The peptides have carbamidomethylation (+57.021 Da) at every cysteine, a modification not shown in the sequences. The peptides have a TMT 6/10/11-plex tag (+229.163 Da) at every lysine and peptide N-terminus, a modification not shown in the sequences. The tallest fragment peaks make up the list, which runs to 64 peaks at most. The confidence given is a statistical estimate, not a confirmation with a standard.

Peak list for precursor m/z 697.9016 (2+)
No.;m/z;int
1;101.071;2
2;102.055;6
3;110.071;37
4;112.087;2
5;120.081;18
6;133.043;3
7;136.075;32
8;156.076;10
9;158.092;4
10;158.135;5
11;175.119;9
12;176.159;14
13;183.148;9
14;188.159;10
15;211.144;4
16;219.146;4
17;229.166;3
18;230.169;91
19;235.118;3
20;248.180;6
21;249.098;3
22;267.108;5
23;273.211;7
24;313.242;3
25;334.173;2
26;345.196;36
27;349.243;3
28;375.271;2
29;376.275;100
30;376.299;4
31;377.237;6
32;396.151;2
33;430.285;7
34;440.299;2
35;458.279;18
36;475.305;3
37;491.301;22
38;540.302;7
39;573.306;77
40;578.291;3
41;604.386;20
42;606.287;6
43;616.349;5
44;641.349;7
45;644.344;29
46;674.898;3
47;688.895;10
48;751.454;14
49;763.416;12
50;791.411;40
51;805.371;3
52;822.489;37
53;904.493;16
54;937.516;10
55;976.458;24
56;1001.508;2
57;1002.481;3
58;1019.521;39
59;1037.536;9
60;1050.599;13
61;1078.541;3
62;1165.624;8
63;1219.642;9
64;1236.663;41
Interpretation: DLDAFIDK (0.99)
Chemical formula: C58[13C]8H105N11[15N]2O19
Explained intensity: 65%
Bonds covered: 7 of 7
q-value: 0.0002
Order taken from the database: none
Identified fragments:
376.275 → y1
230.169 → cleaved tag
573.306 → b3
791.411 → b5
1019.521 → b7
822.489 → y5
345.196 → b1
644.344 → b4
491.301 → y2
604.386 → y3
120.081 → Imm-F
458.279 → b2
904.493 → b6
751.454 → y4
1050.599 → y7
763.416 → a5
937.516 → y6
688.895 → prec-H2O++
430.285 → a2
616.349 → a4
1001.508 → b7-H2O

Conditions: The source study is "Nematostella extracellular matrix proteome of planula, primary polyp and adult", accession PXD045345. Sample species: Nematostella vectensis. Sample conditions: material: decellularized mesoglea (extracellular matrix). Proteolytic enzyme: trypsin. Data were collected on Q Exactive.